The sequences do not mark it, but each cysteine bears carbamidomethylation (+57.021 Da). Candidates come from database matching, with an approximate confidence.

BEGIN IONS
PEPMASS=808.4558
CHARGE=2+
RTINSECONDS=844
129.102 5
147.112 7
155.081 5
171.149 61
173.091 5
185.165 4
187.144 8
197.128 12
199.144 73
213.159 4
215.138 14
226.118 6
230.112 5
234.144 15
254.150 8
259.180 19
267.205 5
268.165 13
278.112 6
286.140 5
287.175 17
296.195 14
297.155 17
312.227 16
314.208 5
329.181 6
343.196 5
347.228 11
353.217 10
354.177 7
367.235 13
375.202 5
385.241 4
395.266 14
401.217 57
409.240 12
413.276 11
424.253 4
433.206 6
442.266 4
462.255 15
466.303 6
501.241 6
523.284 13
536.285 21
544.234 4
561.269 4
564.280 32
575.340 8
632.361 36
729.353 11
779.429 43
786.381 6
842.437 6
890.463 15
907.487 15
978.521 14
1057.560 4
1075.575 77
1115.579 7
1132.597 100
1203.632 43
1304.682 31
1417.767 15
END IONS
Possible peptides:
1) VVLTAGPAQFGLDLSK (confidence 99%)
Modifications: none | Calculated monoisotopic mass: 1614.8981 Da | Error: -0.7 ppm | Share of listed intensity explained: 74% | Bonds covered: 14 of 15 | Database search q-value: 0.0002 | Precursor neutral mass: 1614.897 Da | Residues the ladder does not order: none
Peak assignments: 129.102 (y1-18), 147.112 (y1), 155.081 (int GP), 171.149 (a2), 173.091 (int TA), 185.165 (int VL-28), 187.144 (int LT-28), 197.128 (int LT-18), 199.144 (b2), 213.159 (int VL), 215.138 (int LT), 226.118 (int AGP), 230.112 (int TAG), 234.144 (y2), 286.140 (int GLD), 296.195 (int VLT-18), 297.155 (int PAQ), 312.227 (b3), 314.208 (int VLT), 343.196 (int LTAG), 347.228 (y3), 354.177 (int GPAQ), 385.241 (int VLTA), 395.266 (b4-18), 413.276 (b4), 433.206 (int FGLD), 462.255 (y4), 466.303 (b5-18), 501.241 (int PAQFG), 575.340 (y5), 632.361 (y6), 779.429 (y7), 890.463 (y8-17), 907.487 (y8), 978.521 (y9), 1057.560 (y10-18), 1075.575 (y10), 1115.579 (y11-17), 1132.597 (y11), 1203.632 (y12), 1304.682 (y13), 1417.767 (y14)

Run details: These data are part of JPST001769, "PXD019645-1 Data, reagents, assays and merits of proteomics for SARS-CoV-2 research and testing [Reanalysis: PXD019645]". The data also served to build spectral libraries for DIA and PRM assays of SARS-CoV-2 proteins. Peptides were generated by digestion with trypsin. Instrument used: Orbitrap Fusion Lumos.